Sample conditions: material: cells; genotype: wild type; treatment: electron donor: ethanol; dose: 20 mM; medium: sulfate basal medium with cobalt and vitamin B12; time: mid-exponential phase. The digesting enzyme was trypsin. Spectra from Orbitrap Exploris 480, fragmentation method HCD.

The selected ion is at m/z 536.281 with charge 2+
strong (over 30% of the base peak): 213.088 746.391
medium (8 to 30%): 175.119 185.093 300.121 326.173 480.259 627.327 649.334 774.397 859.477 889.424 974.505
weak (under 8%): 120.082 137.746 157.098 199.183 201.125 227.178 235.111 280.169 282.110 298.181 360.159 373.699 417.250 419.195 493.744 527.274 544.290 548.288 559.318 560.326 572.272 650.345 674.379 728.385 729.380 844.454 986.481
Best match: PDLPTMLER (confidence 0.99)
Modifications: none; Molecular formula: C46H78N12O15S; Calculated monoisotopic mass: 1070.5430 Da; Bond coverage: 7 of 8; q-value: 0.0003; From protein: LUD domain-containing protein (C3Y92_12610, A0A4P6HLK6); Protein positions: 167-175; Termini: one end was not made by the enzyme
Assigned peaks:
746.391,y6
213.088,b2
974.505,y8
185.093,a2
859.477,y7
326.173,b3
649.334,y5
175.119,y1
373.699,y6++
548.288,y4
728.385,y6-H2O
417.250,y3
298.181,a3
527.274,p-H2O++